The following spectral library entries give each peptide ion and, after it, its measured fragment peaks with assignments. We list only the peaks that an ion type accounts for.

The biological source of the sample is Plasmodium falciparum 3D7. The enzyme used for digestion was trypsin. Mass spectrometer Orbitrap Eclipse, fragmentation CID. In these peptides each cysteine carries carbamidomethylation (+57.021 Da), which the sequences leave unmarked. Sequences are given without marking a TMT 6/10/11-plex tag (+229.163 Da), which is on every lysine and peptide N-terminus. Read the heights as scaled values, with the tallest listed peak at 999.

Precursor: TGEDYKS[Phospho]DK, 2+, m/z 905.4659
632.309 -- 999 b4
376.276 -- 752 y1
1080.646 -- 414 y5-H3PO4
1336.679 -- 285 b8-H3PO4
540.827 -- 226 y5-H3PO4++
668.843 -- 215 b8-H3PO4++
560.324 -- 179 y3-H3PO4
1178.629 -- 137 y5
1152.630 -- 129 b6
517.282 -- 116 b3
1434.655 -- 105 b8
1221.653 -- 84 b7-H3PO4
Assignment confidence: 99%

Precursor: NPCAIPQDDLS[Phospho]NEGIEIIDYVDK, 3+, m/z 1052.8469
785.419 -- 999 b5
868.462 -- 290 y5
491.303 -- 212 y2
981.546 -- 195 y6
753.435 -- 136 y4
1224.677 -- 130 y8 13C
590.372 -- 125 y3
1186.561 -- 121 y18++
376.276 -- 107 y1
1223.674 -- 107 y8
672.335 -- 97 b4
1138.073 -- 81 y18-H3PO4++ 13C
1094.631 -- 65 y7
1178.057 -- 46 y18-NH3++
344.213 -- 45 b1
1354.673 -- 37 b10 13C
1394.784 -- 36 y10 13C
1137.565 -- 35 y18-H3PO4++
1393.779 -- 30 y10
1353.669 -- 24 b10
Assignment confidence: 99%